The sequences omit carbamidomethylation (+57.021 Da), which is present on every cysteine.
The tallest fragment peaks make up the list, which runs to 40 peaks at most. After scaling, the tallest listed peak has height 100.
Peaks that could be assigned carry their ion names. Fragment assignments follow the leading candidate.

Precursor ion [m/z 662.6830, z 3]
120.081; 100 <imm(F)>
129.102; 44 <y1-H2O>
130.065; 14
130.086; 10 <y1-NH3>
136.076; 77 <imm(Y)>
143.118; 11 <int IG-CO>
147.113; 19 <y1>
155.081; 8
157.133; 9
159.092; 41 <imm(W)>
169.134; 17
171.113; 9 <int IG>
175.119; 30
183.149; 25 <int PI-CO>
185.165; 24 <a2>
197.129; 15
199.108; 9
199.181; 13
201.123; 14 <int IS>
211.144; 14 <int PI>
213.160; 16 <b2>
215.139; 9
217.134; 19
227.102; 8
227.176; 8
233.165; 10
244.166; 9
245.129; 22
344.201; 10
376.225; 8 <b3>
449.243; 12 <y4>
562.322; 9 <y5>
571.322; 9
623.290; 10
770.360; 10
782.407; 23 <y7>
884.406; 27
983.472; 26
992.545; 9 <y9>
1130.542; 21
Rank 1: VLYVWFDAPIGYISNTK
Confidence in the match: 90%
Also possible: none
Molecular formula: C97H140N20O25
Theoretical neutral mass: 1985.0299 Da
Mass error: -1.3 ppm
Bonds covered: 7 of 16
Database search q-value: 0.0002
Order not shown by the fragments: V1-L2, V4-A8, P9-I10, G11-Y12, S14-T16

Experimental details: enzyme=trypsin. Which instrument and fragmentation? Q Exactive HF and HCD.